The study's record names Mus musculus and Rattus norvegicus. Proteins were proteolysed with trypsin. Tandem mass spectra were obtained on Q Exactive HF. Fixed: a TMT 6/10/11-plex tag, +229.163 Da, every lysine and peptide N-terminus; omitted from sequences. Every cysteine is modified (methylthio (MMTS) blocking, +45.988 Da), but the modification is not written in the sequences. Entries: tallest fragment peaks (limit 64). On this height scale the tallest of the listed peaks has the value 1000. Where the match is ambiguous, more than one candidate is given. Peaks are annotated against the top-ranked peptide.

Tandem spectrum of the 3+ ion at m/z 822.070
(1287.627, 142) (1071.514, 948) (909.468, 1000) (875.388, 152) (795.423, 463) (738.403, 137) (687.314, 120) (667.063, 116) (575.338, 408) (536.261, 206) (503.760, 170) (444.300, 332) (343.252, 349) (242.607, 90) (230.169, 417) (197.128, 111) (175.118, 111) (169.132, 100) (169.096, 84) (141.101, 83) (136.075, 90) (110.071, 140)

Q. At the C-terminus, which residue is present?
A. R (arginine).

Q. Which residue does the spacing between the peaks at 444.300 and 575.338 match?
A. That is a gap of 131.038, so it matches methionine (M) (residue mass 131.040).

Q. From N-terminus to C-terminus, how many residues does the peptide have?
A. 21 amino acid residues.

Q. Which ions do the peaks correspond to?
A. 110.071 (immonium H); 136.075 (immonium Y); 141.101 (internal-PA-CO); 169.096 (internal-PA); 169.132 (internal-PV-CO); 175.118 (y1); 197.128 (internal-PV); 230.169 (intact tag); 343.252 (b1); 444.300 (b2); 536.261 (y10²⁺); 575.338 (b3); 687.314 (y6); 738.403 (b4); 795.423 (b5); 875.388 (y8); 909.468 (b6); 1071.514 (y10)

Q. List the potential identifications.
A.
1. LTMYGNPATSQPVTSSNHSSR (confidence 0.99)